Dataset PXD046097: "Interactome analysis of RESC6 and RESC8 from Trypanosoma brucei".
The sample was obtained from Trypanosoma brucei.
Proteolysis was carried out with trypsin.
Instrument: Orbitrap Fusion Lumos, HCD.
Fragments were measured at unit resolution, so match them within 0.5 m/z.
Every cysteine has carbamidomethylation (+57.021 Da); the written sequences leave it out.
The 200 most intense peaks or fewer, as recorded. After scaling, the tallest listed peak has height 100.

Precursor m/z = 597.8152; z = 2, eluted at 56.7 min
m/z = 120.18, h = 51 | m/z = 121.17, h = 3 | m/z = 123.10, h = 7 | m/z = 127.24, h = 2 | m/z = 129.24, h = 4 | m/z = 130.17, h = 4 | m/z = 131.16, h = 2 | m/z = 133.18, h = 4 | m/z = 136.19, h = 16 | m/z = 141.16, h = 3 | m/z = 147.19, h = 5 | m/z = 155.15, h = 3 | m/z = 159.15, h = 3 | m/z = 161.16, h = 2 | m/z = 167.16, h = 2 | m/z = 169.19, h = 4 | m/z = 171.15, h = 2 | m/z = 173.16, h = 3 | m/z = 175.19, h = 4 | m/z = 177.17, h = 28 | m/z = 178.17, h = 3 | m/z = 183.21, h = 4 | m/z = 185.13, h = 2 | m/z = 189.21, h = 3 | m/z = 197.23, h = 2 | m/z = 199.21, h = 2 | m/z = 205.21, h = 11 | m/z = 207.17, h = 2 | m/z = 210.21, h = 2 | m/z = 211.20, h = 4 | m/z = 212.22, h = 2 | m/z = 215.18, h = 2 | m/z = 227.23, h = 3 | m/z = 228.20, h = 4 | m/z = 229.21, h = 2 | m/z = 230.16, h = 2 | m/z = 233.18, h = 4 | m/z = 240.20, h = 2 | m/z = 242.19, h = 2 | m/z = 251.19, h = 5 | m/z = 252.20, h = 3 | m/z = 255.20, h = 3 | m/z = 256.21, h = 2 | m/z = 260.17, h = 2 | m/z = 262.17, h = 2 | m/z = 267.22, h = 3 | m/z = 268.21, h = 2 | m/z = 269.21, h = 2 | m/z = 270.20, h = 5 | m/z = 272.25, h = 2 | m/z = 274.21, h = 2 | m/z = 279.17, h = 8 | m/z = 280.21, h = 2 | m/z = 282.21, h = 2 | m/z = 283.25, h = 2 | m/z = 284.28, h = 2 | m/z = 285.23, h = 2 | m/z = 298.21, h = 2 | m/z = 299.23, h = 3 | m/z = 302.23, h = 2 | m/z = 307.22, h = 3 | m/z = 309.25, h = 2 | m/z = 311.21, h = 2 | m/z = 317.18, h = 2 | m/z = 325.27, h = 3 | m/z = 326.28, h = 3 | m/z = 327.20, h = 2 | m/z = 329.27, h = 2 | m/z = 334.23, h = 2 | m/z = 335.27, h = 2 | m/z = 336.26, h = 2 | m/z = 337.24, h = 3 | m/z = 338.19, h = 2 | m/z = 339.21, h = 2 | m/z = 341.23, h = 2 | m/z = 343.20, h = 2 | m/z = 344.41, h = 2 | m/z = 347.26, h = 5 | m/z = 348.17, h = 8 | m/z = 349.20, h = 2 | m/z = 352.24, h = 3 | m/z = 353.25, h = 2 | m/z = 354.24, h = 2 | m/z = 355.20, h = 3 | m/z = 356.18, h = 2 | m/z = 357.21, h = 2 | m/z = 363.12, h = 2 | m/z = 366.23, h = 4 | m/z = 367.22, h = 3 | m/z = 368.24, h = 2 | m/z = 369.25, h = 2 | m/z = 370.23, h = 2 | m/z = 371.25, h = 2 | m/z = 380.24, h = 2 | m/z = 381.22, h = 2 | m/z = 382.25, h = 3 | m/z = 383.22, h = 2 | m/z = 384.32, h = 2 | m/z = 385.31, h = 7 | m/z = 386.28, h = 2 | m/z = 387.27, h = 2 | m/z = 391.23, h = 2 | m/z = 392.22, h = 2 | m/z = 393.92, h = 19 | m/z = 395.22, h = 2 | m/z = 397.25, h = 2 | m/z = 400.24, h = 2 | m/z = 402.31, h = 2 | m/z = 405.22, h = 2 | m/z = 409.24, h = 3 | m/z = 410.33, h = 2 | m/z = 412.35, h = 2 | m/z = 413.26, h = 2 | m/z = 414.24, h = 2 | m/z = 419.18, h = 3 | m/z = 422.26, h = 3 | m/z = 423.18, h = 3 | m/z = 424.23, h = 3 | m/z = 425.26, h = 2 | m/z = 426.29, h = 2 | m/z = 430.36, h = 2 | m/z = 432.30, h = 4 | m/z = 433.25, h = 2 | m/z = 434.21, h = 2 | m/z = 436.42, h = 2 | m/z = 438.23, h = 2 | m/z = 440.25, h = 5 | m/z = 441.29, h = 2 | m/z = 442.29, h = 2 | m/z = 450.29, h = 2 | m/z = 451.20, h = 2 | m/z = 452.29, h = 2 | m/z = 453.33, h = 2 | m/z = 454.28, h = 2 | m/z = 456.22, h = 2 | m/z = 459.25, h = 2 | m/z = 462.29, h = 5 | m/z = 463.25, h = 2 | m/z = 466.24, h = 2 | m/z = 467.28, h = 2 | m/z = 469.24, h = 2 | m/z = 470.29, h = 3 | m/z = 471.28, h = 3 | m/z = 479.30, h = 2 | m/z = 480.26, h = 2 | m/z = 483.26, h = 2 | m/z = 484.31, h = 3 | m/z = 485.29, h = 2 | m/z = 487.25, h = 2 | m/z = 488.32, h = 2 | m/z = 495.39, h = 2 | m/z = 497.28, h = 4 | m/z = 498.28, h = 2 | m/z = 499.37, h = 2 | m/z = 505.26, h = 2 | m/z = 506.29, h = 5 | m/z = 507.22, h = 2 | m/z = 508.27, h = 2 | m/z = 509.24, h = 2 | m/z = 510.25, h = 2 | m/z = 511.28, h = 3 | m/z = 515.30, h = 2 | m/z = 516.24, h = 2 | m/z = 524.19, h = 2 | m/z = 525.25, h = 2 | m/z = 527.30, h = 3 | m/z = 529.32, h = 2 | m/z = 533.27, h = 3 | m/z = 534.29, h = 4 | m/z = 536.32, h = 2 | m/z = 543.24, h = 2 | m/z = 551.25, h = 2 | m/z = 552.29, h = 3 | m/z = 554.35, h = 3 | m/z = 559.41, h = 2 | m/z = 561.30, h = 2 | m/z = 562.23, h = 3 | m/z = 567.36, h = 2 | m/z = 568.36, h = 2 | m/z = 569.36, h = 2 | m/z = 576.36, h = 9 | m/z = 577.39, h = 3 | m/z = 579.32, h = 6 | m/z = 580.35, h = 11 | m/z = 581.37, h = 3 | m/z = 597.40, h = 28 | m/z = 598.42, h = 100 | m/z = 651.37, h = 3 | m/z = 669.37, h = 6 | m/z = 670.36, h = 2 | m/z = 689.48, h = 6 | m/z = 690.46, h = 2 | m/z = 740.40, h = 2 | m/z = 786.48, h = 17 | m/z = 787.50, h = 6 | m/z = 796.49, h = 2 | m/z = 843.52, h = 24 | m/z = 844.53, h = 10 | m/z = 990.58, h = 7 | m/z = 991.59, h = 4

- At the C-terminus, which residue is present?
  Lysine, i.e. K.

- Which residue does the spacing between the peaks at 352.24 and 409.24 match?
  The peaks are 57.00 apart, matching glycine (G) with residue mass 57.02.

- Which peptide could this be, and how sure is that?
  GFFGPLNDSLK, 99%

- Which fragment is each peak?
  147.19 y1; 347.26 y3; 462.29 y4; 576.36 y5; 689.48 y6; 786.48 y7; 393.92 y7²⁺; 843.52 y8; 990.58 y9; 205.21 b2; 352.24 b3; 409.24 b4; 506.29 b5; 129.24 y1-H2O; 334.23 b3-H2O; 391.23 b4-H2O; 488.32 b5-H2O; 177.17 a2; 120.18 Imm-F; 463.25 y4 M+1; 507.22 b5 M+1; 577.39 y5 M+1; 690.46 y6 M+1; 787.50 y7 M+1; 844.53 y8 M+1; 991.59 y9 M+1

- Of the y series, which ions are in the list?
  y1, y3, y4, y5, y6, y7, y8 and y9.

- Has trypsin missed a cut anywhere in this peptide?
  It has none.